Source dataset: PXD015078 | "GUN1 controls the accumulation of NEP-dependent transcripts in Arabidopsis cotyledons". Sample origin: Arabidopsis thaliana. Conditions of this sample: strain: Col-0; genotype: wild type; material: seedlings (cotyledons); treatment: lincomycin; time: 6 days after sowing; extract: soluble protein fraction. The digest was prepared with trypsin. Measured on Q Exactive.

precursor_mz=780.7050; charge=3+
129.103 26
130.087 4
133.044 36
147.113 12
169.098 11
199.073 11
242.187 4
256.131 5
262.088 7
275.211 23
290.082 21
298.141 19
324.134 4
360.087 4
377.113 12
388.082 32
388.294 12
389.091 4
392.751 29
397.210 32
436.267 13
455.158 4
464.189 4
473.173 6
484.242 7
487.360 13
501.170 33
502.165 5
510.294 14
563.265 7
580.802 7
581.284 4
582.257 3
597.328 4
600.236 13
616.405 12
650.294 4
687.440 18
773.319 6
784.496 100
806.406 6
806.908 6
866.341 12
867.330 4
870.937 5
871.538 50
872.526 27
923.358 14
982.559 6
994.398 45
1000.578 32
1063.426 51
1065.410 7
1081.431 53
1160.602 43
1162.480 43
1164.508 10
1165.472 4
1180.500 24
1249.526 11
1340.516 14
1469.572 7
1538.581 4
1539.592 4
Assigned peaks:
147.11  y1
275.21  y2
388.29  y3
487.36  y4
616.41  y5
687.44  y6
784.50  y7
392.75  y7++
871.54  y8
436.27  y8++
1000.58  y9
1160.60  y10
580.80  y10++
806.41  y15++
870.94  y16++
388.08  b3
501.17  b4
600.24  b5
866.34  b7
923.36  b8
994.40  b9
1081.43  b10
1180.50  b11
1340.52  b12
1469.57  b13
129.10  y1-H2O
130.09  y1-NH3
982.56  y9-H2O
1063.43  b10-H2O
1162.48  b11-H2O
1538.58  b14-H2O
360.09  a3
473.17  a4
169.10  int(PA)
242.19  int(IK)
256.13  int(SPA)
262.09  int(C(+57.02)E-CO)
290.08  int(C(+57.02)E)
298.14  int(PAE)
324.13  int(EHG)
377.11  int(C(+57.02)ES)
397.21  int(PAEV)
510.29  int(PAEVI)
133.04  Imm-C(cam)
806.91  y15++ 13C
1539.59  b14-H2O 13C
Putative peptide: C(+39.99)DELVEHGASVC(+57.02)ESPAEVIKK (likely)
Precursor neutral mass: 2339.093 Da